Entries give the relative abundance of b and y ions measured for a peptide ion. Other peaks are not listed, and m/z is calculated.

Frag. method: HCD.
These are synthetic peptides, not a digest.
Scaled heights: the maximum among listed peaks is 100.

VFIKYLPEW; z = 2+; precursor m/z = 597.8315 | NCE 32
205.097	86	y1
247.144	66	b2
334.140	8	y2
360.228	19	b3
431.193	100	y3
488.323	14	b4
544.277	12	y4
651.386	40	b5
707.340	2	y5
764.471	69	b6
835.435	18	y6
861.523	6	b7
948.519	36	y7
990.566	23	b8
1095.587	7	y8

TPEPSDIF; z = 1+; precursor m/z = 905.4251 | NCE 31
166.086	2	y1
199.108	28	b2
279.170	5	y2
328.150	34	b3
425.203	3	b4
512.235	12	b5
578.282	100	y5
627.262	53	b6
707.325	4	y6
740.346	25	b7
804.377	9	y7

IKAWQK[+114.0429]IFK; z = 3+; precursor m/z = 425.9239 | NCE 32
147.113	93	y1
204.136	6	y3^2
242.186	18	b2
294.181	100	y2
313.223	9	b3
407.265	36	y3
581.840	74	y8^2
627.361	8	b5
649.403	45	y4
777.462	22	y5
869.499	13	b6
963.541	13	y6
1034.578	15	y7

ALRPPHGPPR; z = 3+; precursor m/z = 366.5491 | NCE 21
175.119	4	y1
185.116	2	y3^2
185.128	2	b2
213.627	3	y4^2
219.645	4	b4^2
268.171	2	b5^2
272.172	5	y2
282.156	3	y5^2
330.682	1	y6^2
336.701	43	b6^2
341.230	10	b3
365.211	27	b7^2
369.224	21	y3
379.209	8	y7^2
413.738	2	b8^2
426.246	100	y4
438.282	9	b4
457.259	30	y8^2
513.801	19	y9^2
535.335	2	b5
563.305	11	y5
672.394	4	b6
729.415	1	b7

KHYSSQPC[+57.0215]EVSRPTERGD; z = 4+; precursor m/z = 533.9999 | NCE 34
134.045	3	y1
258.632	2	b4^2
266.161	6	b2
337.659	1	y6^2
347.167	2	y3
366.177	7	b6^2
414.704	3	b7^2
415.709	2	y7^2
429.224	6	b3
435.867	1	y11^3
459.225	11	y8^2
468.217	73	y12^3
508.760	22	y9^2
516.257	3	b4
573.281	38	y10^2
603.289	4	b5
653.296	35	y11^2
674.310	4	y6
701.823	100	y12^2
731.347	9	b6

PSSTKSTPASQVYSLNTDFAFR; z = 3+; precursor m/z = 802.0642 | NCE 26
175.119	6	y1
185.092	7	b2
272.124	1	b3
322.187	7	y2
373.172	3	b4
393.224	8	y3
429.222	3	b9^2
472.738	5	b10^2
492.251	4	y8^2
501.267	8	b5
535.767	2	y9^2
536.767	73	b11^2
540.293	18	y4
586.301	50	b12^2
588.299	4	b6
617.299	12	y10^2
655.320	18	y5
666.833	2	y11^2
667.833	11	b13^2
689.346	19	b7
711.349	10	b14^2
756.367	30	y6
767.891	3	b15^2
824.912	5	b16^2
857.436	10	b9
858.423	7	y15^2
870.410	82	y7
875.436	3	b17^2
932.950	3	b18^2
944.468	10	b10
983.495	39	y8
1067.034	1	y19^2
1070.526	89	y9
1072.527	35	b11
1110.550	4	y20^2
1154.066	3	y21^2
1171.595	23	b12
1233.590	100	y10
1332.658	17	y11
1334.659	7	b13
1421.691	2	b14
1460.717	2	y12
1534.775	1	b15
1547.749	1	y13

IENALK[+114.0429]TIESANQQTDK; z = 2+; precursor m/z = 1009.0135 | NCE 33
147.113	6	y1
243.134	28	b2
262.140	9	y2
357.177	43	b3
363.187	18	y3
428.214	59	b4
491.246	17	y4
541.298	21	b5
619.305	14	y5
733.348	23	y6
738.868	10	y12^2
783.436	13	b6
795.410	4	y13^2
804.385	23	y7
830.929	4	y14^2
884.484	6	b7
887.950	5	y15^2
891.417	54	y8
952.471	10	y16^2
1020.459	63	y9
1133.543	45	y10
1234.591	100	y11
1476.729	38	y12
1589.813	8	y13

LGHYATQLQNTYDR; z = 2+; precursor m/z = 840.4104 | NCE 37
175.119	53	y1
308.172	100	b3
453.209	6	y3
471.235	13	b4
542.272	8	b5
554.257	5	y4
668.300	8	y5
755.358	3	y12^2
796.358	16	y6
909.442	24	y7
1037.501	19	y8
1138.549	47	y9
1209.586	80	y10
1372.649	55	y11